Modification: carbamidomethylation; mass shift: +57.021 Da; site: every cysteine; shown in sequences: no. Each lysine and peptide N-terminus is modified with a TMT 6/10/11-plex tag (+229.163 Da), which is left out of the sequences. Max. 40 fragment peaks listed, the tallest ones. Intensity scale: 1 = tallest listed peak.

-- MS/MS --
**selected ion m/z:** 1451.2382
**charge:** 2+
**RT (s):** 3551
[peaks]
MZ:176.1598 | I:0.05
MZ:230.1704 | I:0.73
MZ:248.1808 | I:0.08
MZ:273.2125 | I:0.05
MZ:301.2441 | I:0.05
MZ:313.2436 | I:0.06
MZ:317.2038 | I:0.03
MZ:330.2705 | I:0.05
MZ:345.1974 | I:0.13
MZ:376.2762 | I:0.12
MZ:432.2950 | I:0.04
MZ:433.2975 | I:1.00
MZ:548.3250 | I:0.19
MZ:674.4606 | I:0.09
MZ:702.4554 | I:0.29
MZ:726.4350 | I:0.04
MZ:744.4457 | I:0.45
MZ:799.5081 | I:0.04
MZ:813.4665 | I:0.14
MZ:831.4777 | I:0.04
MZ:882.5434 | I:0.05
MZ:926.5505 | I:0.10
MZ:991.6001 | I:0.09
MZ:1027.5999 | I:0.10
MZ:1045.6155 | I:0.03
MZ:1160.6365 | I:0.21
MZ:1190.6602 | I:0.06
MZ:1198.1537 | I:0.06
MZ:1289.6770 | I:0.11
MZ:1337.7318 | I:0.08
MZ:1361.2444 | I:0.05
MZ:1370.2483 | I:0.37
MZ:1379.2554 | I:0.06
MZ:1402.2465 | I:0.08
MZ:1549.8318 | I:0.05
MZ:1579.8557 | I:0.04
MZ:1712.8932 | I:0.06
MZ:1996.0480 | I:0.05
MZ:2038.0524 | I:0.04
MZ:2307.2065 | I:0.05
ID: DKPM(ox)YDEIFYTLS(ph)PVDGK
Confidence: highly likely, 95%
Modified residues: oxidation on M4 and phosphorylation on S13 | Chemical formula: C121[13C]12H205N23[15N]3O41PS | Precursor error: +3.1 ppm | Share of listed intensity explained: 78% | Source protein: EH domain-containing protein 3 (Ehd3, Q9QXY6) | Position in protein: 444-461 | Species: Mus musculus | Stretches of unproven order: M4-S13, P14-V15
Identified fragments: 230.1704 = cleaved tag | 317.2038 = a1 | 345.1974 = b1 | 376.2762 = y1 | 433.2975 = y2 | 548.3250 = y3 | 674.4606 = a2 | 702.4554 = b2 | 726.4350 = y5-H2O | 744.4457 = y5 | 799.5081 = b3 | 813.4665 = y6-H3PO4 | 882.5434 = b4-CH4SO | 926.5505 = y7-H3PO4 | 1027.5999 = y8-H3PO4 | 1045.6155 = b5-CH4SO | 1160.6365 = b6-CH4SO | 1190.6602 = y9-H3PO4 | 1289.6770 = b7-CH4SO | 1337.7318 = y10-H3PO4 | 1402.2465 = p-H3PO4++ | 1549.8318 = b9-CH4SO | 1579.8557 = y12-H3PO4 | 1712.8932 = b10-CH4SO

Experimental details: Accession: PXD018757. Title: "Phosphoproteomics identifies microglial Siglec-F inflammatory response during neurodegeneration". The sample was prepared from Mus musculus. The sample: method: TMT labelled, phosphopeptide enrichment, LC-MS/MS. Digestion enzyme: trypsin. The fragments were produced by HCD.